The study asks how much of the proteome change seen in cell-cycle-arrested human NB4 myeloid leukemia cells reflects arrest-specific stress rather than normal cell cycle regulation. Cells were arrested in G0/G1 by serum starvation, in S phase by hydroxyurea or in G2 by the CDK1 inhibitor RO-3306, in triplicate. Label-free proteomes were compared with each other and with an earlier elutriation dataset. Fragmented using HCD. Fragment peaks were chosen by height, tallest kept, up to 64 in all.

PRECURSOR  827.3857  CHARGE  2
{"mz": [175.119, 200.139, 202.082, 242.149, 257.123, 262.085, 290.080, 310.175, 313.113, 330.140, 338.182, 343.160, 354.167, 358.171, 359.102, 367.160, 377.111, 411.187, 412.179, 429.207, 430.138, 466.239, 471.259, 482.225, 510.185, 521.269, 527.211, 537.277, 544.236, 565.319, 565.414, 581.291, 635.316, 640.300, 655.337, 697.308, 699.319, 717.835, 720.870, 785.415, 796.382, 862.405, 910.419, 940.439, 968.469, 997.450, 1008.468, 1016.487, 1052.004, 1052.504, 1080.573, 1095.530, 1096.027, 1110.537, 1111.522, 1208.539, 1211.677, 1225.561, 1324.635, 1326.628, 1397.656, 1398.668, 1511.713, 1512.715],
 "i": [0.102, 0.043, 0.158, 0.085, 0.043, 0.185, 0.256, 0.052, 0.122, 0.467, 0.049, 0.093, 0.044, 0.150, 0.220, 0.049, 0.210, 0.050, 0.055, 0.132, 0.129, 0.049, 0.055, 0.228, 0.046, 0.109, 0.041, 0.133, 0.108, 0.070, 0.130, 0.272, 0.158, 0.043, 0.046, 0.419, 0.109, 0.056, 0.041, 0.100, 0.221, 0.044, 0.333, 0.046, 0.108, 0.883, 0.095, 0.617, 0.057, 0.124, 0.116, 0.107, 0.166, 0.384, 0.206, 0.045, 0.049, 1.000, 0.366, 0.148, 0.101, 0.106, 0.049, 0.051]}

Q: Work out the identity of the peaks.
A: 175.119 y1; 338.182 y2; 466.239 y3; 537.277 y4; 697.308 y5; 796.382 y6; 910.419 y7; 997.450 y8; 1110.537 y9; 1225.561 y10; 1324.635 y11; 202.082 b2; 330.140 b3; 429.207 b4; 544.236 b5; 1208.539 y10-NH3; 313.113 b3-NH3; 412.179 b4-NH3; 527.211 b5-NH3; 940.439 b9-NH3; 343.160 internal-QVD

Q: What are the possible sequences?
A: SNQVDLSNVC(cam)AQYR
Reliability: 99%
Other candidates: -